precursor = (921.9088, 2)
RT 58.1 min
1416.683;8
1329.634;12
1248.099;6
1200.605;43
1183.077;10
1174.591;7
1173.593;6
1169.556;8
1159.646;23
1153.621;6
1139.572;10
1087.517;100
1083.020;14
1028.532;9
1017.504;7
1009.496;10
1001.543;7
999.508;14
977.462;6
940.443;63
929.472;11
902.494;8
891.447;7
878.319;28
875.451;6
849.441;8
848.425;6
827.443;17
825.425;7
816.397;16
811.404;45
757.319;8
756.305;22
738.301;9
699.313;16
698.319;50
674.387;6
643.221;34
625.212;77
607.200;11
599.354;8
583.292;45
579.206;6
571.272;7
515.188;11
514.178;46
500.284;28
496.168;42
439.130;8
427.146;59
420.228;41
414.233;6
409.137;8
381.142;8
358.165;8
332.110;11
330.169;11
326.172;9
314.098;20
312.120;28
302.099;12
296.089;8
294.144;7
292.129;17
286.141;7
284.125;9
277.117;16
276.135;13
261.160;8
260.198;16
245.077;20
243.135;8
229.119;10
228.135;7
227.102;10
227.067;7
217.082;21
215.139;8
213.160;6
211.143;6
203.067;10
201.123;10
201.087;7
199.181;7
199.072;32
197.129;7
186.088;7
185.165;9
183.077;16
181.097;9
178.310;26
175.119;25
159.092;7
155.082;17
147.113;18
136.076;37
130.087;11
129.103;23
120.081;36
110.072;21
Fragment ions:
147.113 y1 +K
260.198 y2 +L
420.228 y3 +C[+57.0215]
583.292 y4 +Y
698.319 y5 +D
811.404 y6 +L
940.443 y7 +E
1087.517 y8 +F
1200.605 y9 +L
1329.634 y10 +E
1416.683 y11 +S
183.077 b2 +[-17.0265]-QA
312.120 b3 +E
427.146 b4 +D
514.178 b5 +S
643.221 b6 +E
756.305 b7 +L
129.103 y1-H2O
130.087 y1-NH3
409.137 b4-H2O
496.168 b5-H2O
625.212 b6-H2O
738.301 b7-H2O
155.082 a2
284.125 a3
199.072 internal-SE-H2O
201.087 internal-AE
201.123 internal-LD-CO
203.067 internal-DS
215.139 internal-EL-CO
217.082 internal-SE
227.067 internal-ED-H2O
229.119 internal-LD
243.135 internal-EL
245.077 internal-ED
261.160 internal-LF
277.117 internal-FE
314.098 internal-EDS-H2O
330.169 internal-SEL
332.110 internal-EDS
358.165 internal-ELD
439.130 internal-DYC[+57.0215]
120.081 imm(F)
136.076 imm(Y)
Suggested sequence: [-17.0265]-QAEDSELFELDYC[+57.0215]LK - 99%
Elemental formula: C81H119N17O30S
Theoretical neutral mass: 1841.8029 Da
Error: +0.1 ppm
Intensity explained: 65%
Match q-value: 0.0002
Precursor neutral mass: 1841.803 Da
Stretches of unproven order: Q1-A2

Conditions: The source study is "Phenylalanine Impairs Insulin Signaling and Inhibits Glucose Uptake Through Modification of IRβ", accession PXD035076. Taxon: Homo sapiens. Sample conditions: strain: HepG2; material: cells; genotype: ectopic expression of FLAG-tagged insulin receptor; extract: anti-FLAG immunoprecipitation of insulin receptor, on-bead trypsin digest. Digestion was done with trypsin. MS/MS on Orbitrap Fusion Lumos, fragmentation by HCD.